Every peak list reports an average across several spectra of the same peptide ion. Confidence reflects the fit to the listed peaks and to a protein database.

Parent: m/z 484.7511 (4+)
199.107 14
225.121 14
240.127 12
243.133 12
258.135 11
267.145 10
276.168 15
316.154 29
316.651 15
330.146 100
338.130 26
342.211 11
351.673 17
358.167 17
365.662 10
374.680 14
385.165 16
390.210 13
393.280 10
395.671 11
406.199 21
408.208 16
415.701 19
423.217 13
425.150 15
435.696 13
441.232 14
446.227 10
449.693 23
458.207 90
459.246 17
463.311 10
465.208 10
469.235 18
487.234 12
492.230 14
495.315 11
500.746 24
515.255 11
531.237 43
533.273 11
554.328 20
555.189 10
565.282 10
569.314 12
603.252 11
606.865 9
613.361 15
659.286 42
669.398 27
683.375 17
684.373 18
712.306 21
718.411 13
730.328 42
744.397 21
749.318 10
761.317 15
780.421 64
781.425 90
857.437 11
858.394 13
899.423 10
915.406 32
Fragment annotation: 225.121 = internal-EL-H2O; 243.133 = internal-EL; 276.168 = y2-H2O; 330.146 = b5++; 365.662 = b6++; 385.165 = b3-H2O; 441.232 = y3; 446.227 = y7-NH3++; 449.693 = b8-NH3++; 458.207 = b8++; 465.208 = internal-HQQA; 531.237 = b4; 554.328 = y4; 659.286 = b5; 683.375 = y5; 712.306 = b6-H2O; 730.328 = b6; 780.421 = y6; 858.394 = b7; 915.406 = b8
Leading candidate: HQHQQAQGLQPELFFK
Estimated probability: 99%
Could also be: none
Molecular formula: C88H130N26O24; Monoisotopic mass: 1934.9751 Da; Share of listed intensity explained: 46%; Bonds covered: 9 of 15; Residues the ladder does not order: H1-Q4, L9-Q10, F14-K16

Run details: organism=Zea mays. The peptide ions were fragmented by CID.